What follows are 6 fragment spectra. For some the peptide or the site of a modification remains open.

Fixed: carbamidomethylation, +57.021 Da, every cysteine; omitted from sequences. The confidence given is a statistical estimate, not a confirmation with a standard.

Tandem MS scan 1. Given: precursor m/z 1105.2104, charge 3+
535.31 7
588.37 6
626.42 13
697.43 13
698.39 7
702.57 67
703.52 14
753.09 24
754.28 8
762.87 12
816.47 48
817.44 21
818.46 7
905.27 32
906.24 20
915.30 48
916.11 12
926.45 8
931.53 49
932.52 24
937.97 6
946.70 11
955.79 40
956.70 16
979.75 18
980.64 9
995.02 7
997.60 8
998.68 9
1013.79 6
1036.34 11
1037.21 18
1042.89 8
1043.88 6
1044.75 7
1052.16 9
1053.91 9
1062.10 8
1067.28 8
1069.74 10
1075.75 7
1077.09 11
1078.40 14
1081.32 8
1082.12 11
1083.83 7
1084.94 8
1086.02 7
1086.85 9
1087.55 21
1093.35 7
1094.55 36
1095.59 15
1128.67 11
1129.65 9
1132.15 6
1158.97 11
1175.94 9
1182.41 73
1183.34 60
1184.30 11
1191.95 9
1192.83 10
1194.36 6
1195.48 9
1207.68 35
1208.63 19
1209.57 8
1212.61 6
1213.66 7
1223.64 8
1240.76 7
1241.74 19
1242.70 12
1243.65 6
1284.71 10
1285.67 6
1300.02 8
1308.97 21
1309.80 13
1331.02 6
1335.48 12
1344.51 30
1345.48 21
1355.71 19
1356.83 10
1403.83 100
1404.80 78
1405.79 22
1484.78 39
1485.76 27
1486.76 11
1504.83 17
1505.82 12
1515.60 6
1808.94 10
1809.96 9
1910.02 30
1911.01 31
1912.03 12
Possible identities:
1. GLLGDAVAGGDAMLNEPN[Deamidated]LTPVLYDPLASEGSR - fair, 70%
2. GLLGDAVAGGDAMLN[Deamidated]EPNLTPVLYDPLASEGSR - speculative, 15%
3. GLLGDAVAGGDAMLNEPNLTPVLYDPLASEGSR isolated at M+1 - speculative, 5%
Fragment matches (best match): 535.31 y5, 588.37 y6-H2O, 626.42 b7, 697.43 b8, 698.39 b8 isotope, 702.57 y13^2+, 753.09 y14^2+, 816.47 y8, 817.44 y8 isotope, 905.27 b19^2+, 915.30 y17^2+, 926.45 b11, 931.53 y9, 932.52 y9 isotope, 955.79 b20^2+, 997.60 b12, 1037.21 y19^2+, 1094.55 y10, 1095.59 y10 isotope, 1128.67 b13, 1129.65 b13 isotope, 1207.68 y11, 1208.63 y11 isotope, 1213.66 a14, 1223.64 b14-H2O, 1240.76 b25-H2O^2+, 1241.74 b14, 1242.70 b14 isotope, 1355.71 b15, 1356.83 b15 isotope, 1403.83 y13, 1404.80 y13 isotope, 1484.78 b16, 1485.76 b16 isotope, 1504.83 y14, 1505.82 y14 isotope

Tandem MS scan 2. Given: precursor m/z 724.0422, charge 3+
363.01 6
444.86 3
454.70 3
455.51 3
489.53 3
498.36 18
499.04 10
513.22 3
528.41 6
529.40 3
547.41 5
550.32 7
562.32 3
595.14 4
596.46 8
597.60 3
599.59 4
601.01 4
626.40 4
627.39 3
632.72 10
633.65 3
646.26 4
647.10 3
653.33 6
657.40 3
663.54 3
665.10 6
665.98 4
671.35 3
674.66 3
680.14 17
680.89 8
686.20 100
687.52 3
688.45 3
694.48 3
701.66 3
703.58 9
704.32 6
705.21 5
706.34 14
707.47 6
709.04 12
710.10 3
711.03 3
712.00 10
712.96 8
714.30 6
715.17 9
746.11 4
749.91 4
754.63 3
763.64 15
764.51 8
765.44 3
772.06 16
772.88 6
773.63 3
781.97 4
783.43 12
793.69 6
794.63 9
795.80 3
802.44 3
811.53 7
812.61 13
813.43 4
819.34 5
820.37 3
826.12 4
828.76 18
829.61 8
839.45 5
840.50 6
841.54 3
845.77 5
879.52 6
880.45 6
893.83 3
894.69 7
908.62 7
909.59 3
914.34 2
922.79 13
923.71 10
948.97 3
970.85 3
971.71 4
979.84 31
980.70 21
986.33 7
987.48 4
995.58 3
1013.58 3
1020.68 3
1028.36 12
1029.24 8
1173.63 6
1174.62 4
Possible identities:
1. LPNGMITIMSDSPSPVGPARK isolated at M+2 - firm, 99%
Modifications: none
Molecular formula: C93H158N26O29S2
Fragment matches: 498.36 y10^2+, 513.22 b5, 528.41 y5, 529.40 y5 isotope, 626.40 b6, 706.34 y7-H2O, 772.06 y15^2+, 811.53 y8, 828.76 y16^2+, 908.62 y9, 909.59 y9 isotope, 922.79 y18^2+, 979.84 y19^2+, 995.58 y10, 1028.36 y20^2+, 1173.63 b11, 1174.62 b11 isotope

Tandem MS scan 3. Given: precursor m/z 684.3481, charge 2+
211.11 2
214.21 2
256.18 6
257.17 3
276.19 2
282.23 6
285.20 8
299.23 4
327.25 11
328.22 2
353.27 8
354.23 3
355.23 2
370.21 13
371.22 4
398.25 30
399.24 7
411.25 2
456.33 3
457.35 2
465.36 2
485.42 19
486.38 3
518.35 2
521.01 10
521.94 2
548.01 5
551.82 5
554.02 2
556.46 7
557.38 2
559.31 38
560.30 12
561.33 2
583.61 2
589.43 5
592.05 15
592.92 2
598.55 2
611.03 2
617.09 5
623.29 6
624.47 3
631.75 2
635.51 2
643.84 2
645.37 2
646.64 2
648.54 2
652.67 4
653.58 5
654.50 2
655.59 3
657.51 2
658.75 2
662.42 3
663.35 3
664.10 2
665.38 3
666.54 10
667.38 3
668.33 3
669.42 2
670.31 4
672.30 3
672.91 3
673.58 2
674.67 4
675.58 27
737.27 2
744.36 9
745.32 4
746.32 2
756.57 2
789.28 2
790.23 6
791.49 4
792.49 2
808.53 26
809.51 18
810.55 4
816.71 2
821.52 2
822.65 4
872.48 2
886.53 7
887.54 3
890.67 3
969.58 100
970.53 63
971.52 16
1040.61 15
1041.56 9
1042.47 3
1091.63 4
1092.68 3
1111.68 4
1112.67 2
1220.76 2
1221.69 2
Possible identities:
1. ALAAAPQGQPGEEK isolated at M+1 - firm, 99%
Modifications: none
Molecular formula: C58H95N17O21
Fragment matches: 256.18 b3, 276.19 y2, 299.23 a4, 327.25 b4, 370.21 a5, 398.25 b5, 399.24 b5 isotope, 485.42 y9^2+, 521.01 y10^2+, 559.31 y5, 560.30 y5 isotope, 592.05 y12^2+, 623.29 b7, 624.47 b7 isotope, 662.42 b8-H2O, 663.35 b8-NH3, 670.31 y6-NH3, 744.36 y7, 745.32 y7 isotope, 791.49 b9-NH3, 792.49 b9-NH3 isotope, 808.53 b9, 969.58 y9, 970.53 y9 isotope, 1040.61 y10, 1041.56 y10 isotope, 1091.63 b12, 1092.68 b12 isotope, 1220.76 b13, 1221.69 b13 isotope

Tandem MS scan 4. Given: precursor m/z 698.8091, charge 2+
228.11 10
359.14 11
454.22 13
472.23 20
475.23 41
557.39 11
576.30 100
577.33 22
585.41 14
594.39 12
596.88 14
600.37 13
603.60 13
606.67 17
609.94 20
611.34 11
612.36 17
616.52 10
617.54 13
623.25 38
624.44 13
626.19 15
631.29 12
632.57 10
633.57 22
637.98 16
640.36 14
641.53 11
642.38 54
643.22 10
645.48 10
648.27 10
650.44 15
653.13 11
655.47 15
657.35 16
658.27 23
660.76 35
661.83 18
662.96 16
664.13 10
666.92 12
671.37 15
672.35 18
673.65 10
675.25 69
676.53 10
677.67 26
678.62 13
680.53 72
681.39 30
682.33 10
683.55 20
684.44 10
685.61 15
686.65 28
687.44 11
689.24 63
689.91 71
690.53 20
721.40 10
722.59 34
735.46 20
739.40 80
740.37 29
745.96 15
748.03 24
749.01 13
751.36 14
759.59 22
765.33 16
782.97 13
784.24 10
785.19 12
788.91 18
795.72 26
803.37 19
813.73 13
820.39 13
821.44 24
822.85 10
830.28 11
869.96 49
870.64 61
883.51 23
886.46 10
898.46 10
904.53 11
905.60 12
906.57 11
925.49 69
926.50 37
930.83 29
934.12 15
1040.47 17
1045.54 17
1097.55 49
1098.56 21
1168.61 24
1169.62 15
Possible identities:
1. LN[Deamidated]AGDWYTGGADR - tentative, 50%
2. other - tentative, 50%
Fragment matches: 454.22 b5-H2O, 472.23 b5, 475.23 y5, 576.30 y6, 577.33 y6 isotope, 640.36 b6-H2O, 642.38 y12^2+, 658.27 b6, 689.91 precursor-H2O^2+, 721.40 y7-H2O, 739.40 y7, 740.37 y7 isotope, 803.37 b7-H2O, 821.44 b7, 925.49 y8, 926.50 y8 isotope, 1040.47 y9, 1097.55 y10, 1098.56 y10 isotope, 1168.61 y11, 1169.62 y11 isotope

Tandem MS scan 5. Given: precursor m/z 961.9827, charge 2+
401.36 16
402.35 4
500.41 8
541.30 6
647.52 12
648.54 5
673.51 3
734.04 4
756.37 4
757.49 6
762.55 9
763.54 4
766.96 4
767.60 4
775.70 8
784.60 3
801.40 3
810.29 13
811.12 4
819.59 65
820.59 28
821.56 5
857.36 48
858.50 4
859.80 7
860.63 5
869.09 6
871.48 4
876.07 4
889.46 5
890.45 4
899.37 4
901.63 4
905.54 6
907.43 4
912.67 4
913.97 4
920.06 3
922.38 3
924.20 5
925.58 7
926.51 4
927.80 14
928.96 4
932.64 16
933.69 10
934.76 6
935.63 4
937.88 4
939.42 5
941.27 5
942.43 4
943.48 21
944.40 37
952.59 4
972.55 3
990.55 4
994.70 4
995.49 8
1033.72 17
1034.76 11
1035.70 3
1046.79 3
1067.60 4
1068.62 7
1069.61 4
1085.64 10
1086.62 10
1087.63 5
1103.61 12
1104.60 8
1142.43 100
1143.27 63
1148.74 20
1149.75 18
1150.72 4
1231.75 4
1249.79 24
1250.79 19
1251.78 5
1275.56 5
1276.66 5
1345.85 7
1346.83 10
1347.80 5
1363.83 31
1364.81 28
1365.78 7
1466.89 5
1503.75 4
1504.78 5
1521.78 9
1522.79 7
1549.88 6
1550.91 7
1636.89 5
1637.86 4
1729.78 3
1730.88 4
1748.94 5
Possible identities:
1. GEVSWNTDTLGDFVLLR isolated at M+1 - firm, 99%
Modifications: none
Molecular formula: C86H132N22O28
Fragment matches: 401.36 y3, 402.35 y3 isotope, 500.41 y4, 541.30 b5-H2O, 647.52 y5, 648.54 y5 isotope, 756.37 b7-H2O, 757.49 b7-NH3, 762.55 y6, 763.54 y6 isotope, 775.70 y13^2+, 819.59 y7, 820.59 y7 isotope, 871.48 b8-H2O, 889.46 b8, 932.64 y8, 933.69 y8 isotope, 952.59 precursor-H2O^2+, 972.55 b9-H2O, 990.55 b9, 1033.72 y9, 1034.76 y9 isotope, 1085.64 b10-H2O, 1086.62 b10-NH3, 1087.63 b10-NH3 isotope, 1103.61 b10, 1104.60 b10 isotope, 1148.74 y10, 1149.75 y10 isotope, 1231.75 y11-H2O, 1249.79 y11, 1250.79 y11 isotope, 1275.56 b12, 1276.66 b12 isotope, 1345.85 y12-H2O, 1346.83 y12-NH3, 1347.80 y12-NH3 isotope, 1363.83 y12, 1364.81 y12 isotope, 1503.75 b14-H2O, 1504.78 b14-NH3, 1521.78 b14, 1522.79 b14 isotope, 1549.88 y13, 1550.91 y13 isotope, 1636.89 y14, 1637.86 y14 isotope, 1730.88 b16-NH3

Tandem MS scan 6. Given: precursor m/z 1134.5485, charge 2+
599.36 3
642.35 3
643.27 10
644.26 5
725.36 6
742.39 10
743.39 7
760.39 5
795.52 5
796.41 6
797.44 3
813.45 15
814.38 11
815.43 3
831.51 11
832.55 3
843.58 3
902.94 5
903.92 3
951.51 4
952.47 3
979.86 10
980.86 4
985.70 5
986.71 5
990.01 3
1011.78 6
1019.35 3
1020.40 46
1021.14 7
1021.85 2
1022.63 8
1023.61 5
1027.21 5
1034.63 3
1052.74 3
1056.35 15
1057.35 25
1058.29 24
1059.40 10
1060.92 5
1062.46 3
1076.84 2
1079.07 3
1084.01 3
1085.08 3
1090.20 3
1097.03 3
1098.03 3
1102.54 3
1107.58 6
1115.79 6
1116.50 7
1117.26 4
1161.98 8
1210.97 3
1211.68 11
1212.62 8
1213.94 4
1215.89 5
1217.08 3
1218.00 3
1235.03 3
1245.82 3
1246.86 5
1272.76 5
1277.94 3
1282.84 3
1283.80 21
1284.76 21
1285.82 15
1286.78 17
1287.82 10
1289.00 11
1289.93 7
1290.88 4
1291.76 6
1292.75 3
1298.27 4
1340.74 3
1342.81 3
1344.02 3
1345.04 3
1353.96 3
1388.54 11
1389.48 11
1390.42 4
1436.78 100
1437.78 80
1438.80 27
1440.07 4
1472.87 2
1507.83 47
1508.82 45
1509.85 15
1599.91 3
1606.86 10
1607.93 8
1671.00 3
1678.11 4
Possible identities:
1. TITCNAVAPGFIASDMTAAIDK isolated at M+1 - good, 90%
Modifications: only the fixed ones
Molecular formula: C97H159N25O33S2
Fragment matches: 643.27 b6-H2O, 742.39 b7-H2O, 760.39 b7, 813.45 b8-H2O, 831.51 b8, 832.55 b8 isotope, 951.51 y9, 1022.63 y10, 1023.61 y10 isotope, 1245.82 b12, 1282.84 y12, 1436.78 y14, 1437.78 y14 isotope, 1507.83 y15, 1508.82 y15 isotope, 1606.86 y16, 1607.93 y16 isotope

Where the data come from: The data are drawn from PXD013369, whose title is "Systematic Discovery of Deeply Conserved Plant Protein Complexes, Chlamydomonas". Origin (species): Chlamydomonas reinhardtii. Sample conditions: run type: fraction series; strain: UTEX 2337 (cell wall-less); material: whole cells; extract: nuclear extract (CelLytic PN kit); method: size exclusion fractionation (BioSep-SEC-s4000), Orbitrap Fusion; fraction: 34. The digestion used trypsin. Fragments were measured at unit resolution, so match them within 0.5 m/z.